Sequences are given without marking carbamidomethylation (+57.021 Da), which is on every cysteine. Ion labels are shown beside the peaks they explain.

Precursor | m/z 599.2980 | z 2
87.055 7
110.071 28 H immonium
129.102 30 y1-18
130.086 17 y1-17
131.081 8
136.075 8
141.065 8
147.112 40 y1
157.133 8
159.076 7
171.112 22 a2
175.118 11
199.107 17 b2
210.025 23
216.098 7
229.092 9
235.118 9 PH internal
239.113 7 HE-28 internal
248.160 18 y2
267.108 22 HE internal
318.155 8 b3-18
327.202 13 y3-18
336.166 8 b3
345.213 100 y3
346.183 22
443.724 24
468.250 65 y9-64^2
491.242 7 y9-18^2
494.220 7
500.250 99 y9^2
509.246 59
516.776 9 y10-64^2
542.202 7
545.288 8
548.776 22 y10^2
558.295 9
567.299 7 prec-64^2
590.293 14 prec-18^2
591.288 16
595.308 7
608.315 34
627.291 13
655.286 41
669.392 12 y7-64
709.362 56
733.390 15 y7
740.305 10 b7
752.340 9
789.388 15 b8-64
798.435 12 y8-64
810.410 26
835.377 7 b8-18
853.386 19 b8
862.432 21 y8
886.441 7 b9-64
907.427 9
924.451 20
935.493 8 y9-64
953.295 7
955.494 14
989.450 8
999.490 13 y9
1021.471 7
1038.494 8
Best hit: TPHEAM(+15.99)GIPTK
Certainty: firm, 99%
Next best: none in contention
Calculated monoisotopic mass: 1196.5860 Da | Precursor error: -3.8 ppm | Matched intensity: 58% | Protein match: Glutamate mutase epsilon subunit (glmE, A0A2A6ECZ2) | Location: 327-337 | Residues whose order the peaks leave open: A5-G7
Another precursor seems to contribute: GTNNTTVYGNR [z=2] - 159.076 [b2] | 175.118 [y1] | 346.183 [y3] | 509.246 [y4] | 608.315 [y5] | 709.362 [y6] | 810.410 [y7] | 924.451 [y8] | 1038.494 [y9]

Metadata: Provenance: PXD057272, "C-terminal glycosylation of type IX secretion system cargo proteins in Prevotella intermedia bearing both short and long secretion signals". Organism(s): Prevotella intermedia ATCC 25611 = DSM 20706. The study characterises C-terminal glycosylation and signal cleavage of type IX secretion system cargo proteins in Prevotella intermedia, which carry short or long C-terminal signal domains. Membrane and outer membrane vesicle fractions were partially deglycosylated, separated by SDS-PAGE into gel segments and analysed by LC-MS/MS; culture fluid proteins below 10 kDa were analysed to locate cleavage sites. Conditions of this sample: strain: ATCC 25611; medium: brain-heart infusion and tryptic soy broth with hemin, vitamin K and cysteine; time: 24 h growth. Protein digestion was performed with trypsin. Data were collected on Orbitrap Fusion Lumos.